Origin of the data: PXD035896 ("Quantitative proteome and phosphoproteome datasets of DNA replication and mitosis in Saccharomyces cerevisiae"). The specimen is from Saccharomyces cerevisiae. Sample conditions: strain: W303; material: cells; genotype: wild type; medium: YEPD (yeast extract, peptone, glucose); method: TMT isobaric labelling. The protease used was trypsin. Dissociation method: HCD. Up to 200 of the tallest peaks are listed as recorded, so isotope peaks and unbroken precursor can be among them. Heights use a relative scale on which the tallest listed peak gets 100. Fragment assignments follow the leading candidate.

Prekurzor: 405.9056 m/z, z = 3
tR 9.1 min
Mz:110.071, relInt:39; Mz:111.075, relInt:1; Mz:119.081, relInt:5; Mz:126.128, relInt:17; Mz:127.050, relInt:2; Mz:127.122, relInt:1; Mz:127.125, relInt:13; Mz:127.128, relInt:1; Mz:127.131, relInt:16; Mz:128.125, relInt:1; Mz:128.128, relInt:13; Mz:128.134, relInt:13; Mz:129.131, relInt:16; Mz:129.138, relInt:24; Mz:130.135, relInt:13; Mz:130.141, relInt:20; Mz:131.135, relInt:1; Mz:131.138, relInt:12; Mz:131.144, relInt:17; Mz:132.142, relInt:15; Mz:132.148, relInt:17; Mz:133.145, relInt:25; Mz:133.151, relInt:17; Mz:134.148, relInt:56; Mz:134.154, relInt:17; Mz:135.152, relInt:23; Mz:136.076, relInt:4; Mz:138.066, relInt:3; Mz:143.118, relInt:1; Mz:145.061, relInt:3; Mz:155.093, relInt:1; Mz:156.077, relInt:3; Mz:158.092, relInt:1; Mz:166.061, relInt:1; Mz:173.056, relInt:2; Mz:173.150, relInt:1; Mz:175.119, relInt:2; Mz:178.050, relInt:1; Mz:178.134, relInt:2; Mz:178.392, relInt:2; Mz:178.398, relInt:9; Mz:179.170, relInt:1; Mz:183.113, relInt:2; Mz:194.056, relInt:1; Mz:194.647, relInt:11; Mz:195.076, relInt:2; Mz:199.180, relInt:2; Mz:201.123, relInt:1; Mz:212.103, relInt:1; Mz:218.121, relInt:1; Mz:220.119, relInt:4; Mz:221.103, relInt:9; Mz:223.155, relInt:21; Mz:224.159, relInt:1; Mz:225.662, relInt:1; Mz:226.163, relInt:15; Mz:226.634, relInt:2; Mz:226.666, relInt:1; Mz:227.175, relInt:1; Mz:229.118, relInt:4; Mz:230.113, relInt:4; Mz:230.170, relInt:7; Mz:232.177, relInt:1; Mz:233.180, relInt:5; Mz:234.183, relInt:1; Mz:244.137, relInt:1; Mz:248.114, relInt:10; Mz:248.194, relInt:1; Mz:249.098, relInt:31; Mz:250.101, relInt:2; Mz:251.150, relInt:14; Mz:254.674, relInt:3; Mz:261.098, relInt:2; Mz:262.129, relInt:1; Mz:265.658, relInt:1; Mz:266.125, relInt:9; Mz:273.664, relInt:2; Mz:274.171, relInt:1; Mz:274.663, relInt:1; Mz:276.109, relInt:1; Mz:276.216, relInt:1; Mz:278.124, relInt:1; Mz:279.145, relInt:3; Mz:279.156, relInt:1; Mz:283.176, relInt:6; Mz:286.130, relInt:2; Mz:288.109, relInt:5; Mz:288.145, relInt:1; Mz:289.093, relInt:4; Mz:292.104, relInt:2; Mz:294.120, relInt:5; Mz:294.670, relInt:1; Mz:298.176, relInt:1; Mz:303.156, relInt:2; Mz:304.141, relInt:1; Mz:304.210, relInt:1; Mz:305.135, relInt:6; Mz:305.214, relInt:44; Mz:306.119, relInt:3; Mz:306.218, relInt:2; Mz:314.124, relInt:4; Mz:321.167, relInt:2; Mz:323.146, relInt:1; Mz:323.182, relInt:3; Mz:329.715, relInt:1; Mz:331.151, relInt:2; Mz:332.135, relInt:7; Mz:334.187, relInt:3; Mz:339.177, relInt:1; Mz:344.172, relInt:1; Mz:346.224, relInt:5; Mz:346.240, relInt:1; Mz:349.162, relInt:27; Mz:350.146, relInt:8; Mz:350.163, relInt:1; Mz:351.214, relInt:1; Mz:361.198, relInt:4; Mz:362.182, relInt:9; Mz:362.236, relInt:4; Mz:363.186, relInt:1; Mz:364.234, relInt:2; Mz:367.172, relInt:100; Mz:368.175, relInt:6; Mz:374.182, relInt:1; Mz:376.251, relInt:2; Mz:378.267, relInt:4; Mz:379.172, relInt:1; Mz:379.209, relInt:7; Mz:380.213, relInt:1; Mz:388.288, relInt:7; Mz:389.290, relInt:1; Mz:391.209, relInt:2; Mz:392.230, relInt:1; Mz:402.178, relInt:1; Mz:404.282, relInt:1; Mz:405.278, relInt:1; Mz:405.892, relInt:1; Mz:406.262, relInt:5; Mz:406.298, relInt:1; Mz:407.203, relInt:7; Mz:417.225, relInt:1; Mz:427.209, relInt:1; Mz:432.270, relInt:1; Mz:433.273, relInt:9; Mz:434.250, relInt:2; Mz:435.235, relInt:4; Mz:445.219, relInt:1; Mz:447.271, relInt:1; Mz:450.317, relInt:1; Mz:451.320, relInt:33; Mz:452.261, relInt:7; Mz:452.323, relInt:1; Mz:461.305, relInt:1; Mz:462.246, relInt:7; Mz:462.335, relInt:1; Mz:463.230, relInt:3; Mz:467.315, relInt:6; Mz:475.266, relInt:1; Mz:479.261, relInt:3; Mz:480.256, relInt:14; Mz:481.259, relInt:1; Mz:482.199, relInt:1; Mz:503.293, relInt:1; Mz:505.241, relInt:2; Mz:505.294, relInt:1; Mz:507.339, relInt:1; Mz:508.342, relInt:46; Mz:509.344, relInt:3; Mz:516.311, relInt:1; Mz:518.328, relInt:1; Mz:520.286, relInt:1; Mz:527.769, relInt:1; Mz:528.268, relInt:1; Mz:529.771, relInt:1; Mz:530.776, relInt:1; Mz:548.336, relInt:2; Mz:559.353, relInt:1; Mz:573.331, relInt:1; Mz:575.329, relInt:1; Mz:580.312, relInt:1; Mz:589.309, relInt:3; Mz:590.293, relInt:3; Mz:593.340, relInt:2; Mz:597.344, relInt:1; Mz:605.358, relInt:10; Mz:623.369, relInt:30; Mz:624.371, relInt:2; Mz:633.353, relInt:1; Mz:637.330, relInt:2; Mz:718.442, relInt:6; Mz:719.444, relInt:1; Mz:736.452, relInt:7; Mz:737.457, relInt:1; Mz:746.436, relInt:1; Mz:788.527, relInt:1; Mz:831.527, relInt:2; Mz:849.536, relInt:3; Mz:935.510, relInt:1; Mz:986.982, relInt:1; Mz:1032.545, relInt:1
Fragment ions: 451.320: y1 +K[TMTpro], 226.163: y1++, 508.342: y2 +G, 254.674: y2++, 623.369: y3 +D, 736.452: y4 +L, 849.536: y5 +I, 230.113: b2 +TQ, 367.172: b3 +H, 480.256: b4 +I, 593.340: b5 +L, 605.358: y3-H2O, 718.442: y4-H2O, 831.527: y5-H2O, 212.103: b2-H2O, 349.162: b3-H2O, 350.146: b3-NH3, 462.246: b4-H2O, 463.230: b4-NH3, 575.329: b5-H2O, 339.177: a3, 452.261: a4, 145.061: DG-CO internal, 173.056: DG internal, 199.180: IL-CO internal, 201.123: LD-CO internal, 223.155: HI-CO internal, 227.175: IL internal, 229.118: LD internal, 251.150: HI internal, 266.125: QH internal, 364.234: HIL internal, 379.209: QHI internal, 479.261: HILD internal, 110.071: imm. H, 305.214: cleaved tag, 126.128: reporter ion, 127.122: reporter ion, 127.125: reporter ion, 127.128: reporter ion, 127.131: reporter ion, 128.125: reporter ion, 128.128: reporter ion, 128.134: reporter ion, 129.131: reporter ion, 129.138: reporter ion, 130.135: reporter ion, 130.141: reporter ion, 131.135: reporter ion, 131.138: reporter ion, 131.144: reporter ion, 132.142: reporter ion, 132.148: reporter ion, 133.145: reporter ion, 133.151: reporter ion, 134.148: reporter ion, 134.154: reporter ion, 135.152: reporter ion, 111.075: imm. H iso1, 224.159: HI-CO internal iso1, 226.666: y1++ iso1, 306.218: cleaved tag iso1, 350.163: b3-H2O iso1, 368.175: b3 iso1, 380.213: QHI internal iso1, 452.323: y1 iso1, 481.259: b4 iso1, 509.344: y2 iso1, 624.371: y3 iso1, 719.444: y4-H2O iso1, 737.457: y4 iso1
Ranked matches:
1) TQHILDGK[TMTpro] | 99%
Elemental formula: C47[13C]7H91N13[15N]2O16 | Calculated monoisotopic mass: 1214.6944 Da | Precursor error: +0.5 ppm | Intensity explained: 72% | Cleavages seen: 6 of 7 | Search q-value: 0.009 | Source protein: Nuclear polyadenylated RNA-binding protein 4 (HRP1, Q99383) | Species: Saccharomyces cerevisiae